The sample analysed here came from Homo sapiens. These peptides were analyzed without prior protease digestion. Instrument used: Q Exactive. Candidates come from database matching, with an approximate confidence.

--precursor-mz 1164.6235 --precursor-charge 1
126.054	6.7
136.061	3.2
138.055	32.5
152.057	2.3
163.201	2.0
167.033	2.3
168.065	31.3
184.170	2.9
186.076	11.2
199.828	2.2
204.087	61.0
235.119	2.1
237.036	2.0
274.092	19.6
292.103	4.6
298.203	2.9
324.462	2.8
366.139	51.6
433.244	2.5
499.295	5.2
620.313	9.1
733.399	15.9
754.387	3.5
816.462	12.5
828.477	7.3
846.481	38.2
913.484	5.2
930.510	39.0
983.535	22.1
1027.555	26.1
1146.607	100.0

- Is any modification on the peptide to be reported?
  No, none to report.

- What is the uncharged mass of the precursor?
  Take the m/z, subtract 1.00728, multiply what remains by 1, and you get 1163.616 Da.

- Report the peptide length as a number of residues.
  Length: 10 residues.

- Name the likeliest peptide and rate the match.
  #1 HPNSAIILHY, 99%

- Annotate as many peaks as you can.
  235.119  b2
620.313  b6
733.399  b7
816.462  y7
828.477  b8-H2O
846.481  b8
913.484  y8-NH3
930.510  y8
983.535  b9
1027.555  y9
1146.607  precursor-H2O

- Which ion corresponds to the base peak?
  The peak at m/z 1146.607 belongs to precursor-H2O, i.e. the whole peptide after loss of water.

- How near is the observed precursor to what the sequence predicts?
  The calculated m/z equals 1164.6160; accordingly, the error equals +6.4 ppm.

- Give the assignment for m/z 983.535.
  m/z 983.535 represents b9, namely the first 9 residues (HPNSAIILH), charge 1+.